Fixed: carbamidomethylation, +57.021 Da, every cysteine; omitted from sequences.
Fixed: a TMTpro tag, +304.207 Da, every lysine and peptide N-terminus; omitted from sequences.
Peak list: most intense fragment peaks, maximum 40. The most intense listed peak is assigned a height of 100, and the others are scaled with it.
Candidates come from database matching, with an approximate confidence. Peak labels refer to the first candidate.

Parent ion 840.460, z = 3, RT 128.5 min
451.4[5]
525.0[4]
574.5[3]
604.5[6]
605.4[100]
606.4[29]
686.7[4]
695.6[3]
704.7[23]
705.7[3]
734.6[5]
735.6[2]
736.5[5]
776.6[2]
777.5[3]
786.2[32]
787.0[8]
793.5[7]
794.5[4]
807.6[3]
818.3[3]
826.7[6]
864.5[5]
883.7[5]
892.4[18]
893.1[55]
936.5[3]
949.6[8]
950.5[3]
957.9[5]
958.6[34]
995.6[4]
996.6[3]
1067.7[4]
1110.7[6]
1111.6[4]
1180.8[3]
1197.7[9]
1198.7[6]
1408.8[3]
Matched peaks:
mz,ion
451.4,y1
605.4,y3
606.4,y3+i
695.6,b10-H2O^2
704.7,b10^2
734.6,b4
735.6,b4+i
736.5,y4
786.2,b11^2
793.5,y5
794.5,y5+i
826.7,b12-H2O^2
883.7,b14-H2O^2
892.4,b14^2
949.6,y7
950.5,y7+i
995.6,b6
996.6,b6+i
1110.7,b7
1111.6,b7+i
1197.7,b8
1198.7,b8+i
Peptide: QSTLNFDSPLYVGGMPGK
Est. probability: 0.90
Could also be: nothing close
Formula: C101[13C]14H181N23[15N]4O33S
Calculated mass: 2518.3387 Da
Matched intensity: 65%
Cleavages seen: 10 of 17
Source protein: Slit homolog 2 protein (SLIT2, O94813)
Measured neutral mass: 2518.358 Da

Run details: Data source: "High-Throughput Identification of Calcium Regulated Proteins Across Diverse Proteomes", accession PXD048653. The material is from Homo sapiens. HEK293T lysate mixed with EGTA, CaCl2, MgCl2 or both, heated 42-62 °C, soluble fraction collected; reduced, alkylated, SP3 cleanup, LysC/trypsin digestion, TMTpro labelling, fractionation; Orbitrap Eclipse LC-MS/MS. Sample details: strain: HEK293T; material: cell lysate, soluble fraction after heating; treatment: thermal gradient 42-62 °C (PISA); fraction: 2. Proteolytic enzyme: trypsin. MS instrument: Orbitrap Eclipse | fragmentation: CID. Fragments were measured at unit resolution, so match them within 0.5 m/z.